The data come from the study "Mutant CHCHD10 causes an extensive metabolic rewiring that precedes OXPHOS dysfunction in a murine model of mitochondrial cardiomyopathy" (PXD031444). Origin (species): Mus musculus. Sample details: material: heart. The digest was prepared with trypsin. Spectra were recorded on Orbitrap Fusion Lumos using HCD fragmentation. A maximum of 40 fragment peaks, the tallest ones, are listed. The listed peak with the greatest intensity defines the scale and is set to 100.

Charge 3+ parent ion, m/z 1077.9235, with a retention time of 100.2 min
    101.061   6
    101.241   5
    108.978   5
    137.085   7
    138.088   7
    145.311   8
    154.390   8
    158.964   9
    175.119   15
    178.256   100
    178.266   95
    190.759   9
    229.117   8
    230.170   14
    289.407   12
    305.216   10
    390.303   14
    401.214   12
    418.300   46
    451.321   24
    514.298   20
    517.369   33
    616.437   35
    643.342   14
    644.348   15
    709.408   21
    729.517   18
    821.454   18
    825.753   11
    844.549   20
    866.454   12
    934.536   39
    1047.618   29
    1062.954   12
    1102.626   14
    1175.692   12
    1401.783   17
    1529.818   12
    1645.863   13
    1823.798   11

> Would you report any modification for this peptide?
Yes. To be listed: a TMTpro tag on the N-terminus and a TMTpro tag on K17.

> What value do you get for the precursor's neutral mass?
3230.749 Da = 3 × (m/z − 1.00728).

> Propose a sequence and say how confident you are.
(tmtpro)-LVVLDEELEGVSPDELK(tmtpro)DELPER
Match confidence: 99%
Alternative assignments: none found

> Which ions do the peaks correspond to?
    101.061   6 n/a
    101.241   5 n/a
    108.978   5 n/a
    137.085   7 n/a
    138.088   7 n/a
    145.311   8 n/a
    154.390   8 n/a
    158.964   9 n/a
    175.119   15 y1
    178.256   100 n/a
    178.266   95 n/a
    190.759   9 n/a
    229.117   8 n/a
    230.170   14 n/a
    289.407   12 n/a
    305.216   10 whole tag
    390.303   14 a1
    401.214   12 y3
    418.300   46 b1
    451.321   24 n/a
    514.298   20 y4
    517.369   33 b2
    616.437   35 b3
    643.342   14 y5
    644.348   15 n/a
    709.408   21 n/a
    729.517   18 b4
    821.454   18 n/a
    825.753   11 n/a
    844.549   20 b5
    866.454   12 y12^2
    934.536   39 n/a
    1047.618   29 n/a
    1062.954   12 n/a
    1102.626   14 b7
    1175.692   12 n/a
    1401.783   17 b10
    1529.818   12 y10-H2O
    1645.863   13 n/a
    1823.798   11 n/a